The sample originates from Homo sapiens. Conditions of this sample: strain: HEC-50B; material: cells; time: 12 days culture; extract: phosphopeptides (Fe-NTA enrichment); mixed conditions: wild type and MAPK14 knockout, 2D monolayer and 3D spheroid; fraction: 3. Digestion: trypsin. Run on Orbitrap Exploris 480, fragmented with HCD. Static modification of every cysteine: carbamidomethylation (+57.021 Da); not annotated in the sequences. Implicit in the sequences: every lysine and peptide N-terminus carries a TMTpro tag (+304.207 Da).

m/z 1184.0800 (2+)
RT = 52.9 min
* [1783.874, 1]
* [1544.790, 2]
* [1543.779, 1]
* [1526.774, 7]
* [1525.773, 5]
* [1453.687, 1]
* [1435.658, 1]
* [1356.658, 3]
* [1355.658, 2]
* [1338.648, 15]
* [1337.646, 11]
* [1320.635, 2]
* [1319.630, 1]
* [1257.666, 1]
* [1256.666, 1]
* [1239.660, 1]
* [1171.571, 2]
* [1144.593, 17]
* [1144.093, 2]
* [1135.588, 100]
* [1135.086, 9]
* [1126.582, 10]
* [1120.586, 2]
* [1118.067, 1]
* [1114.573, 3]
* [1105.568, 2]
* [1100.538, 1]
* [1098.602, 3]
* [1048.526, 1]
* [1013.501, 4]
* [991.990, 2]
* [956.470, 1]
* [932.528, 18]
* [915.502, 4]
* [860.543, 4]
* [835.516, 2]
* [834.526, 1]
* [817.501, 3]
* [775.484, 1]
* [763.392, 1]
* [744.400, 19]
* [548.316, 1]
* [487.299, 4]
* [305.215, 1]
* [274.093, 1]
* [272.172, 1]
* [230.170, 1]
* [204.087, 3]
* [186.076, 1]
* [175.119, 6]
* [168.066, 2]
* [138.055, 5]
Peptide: GWLRDPS[Phospho]ASPGDAGEQAIR
ID confidence: confident, 98%
Next best: none
Mods: phosphorylation on S7 | Formula: C92[13C]7H157N28[15N]2O35P | Calculated mass: 2366.1341 Da | Precursor error: +4.8 ppm | Share of listed intensity explained: 31% | Backbone bonds with an ion: 9 of 18 | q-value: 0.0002 | Protein's organism: Homo sapiens | Stretches of unproven order: G1-W2, L3-R4, P6-S7, P10-D12, A13-E15, Q16-I18
Fragment annotation:
y1 175.12
cleaved tag 305.22
y4 487.30
b2 548.32
y7 744.40
b12-98^2 763.39
b4 817.50
b5-17 915.50
b5 932.53
y10 1013.50
b7-98 1098.60
y11 1100.54
p-98^2 1135.09
y12 1171.57
b9-98 1256.67
b9-98 iso1 1257.67
b12-98 1525.77
b12-98 iso1 1526.77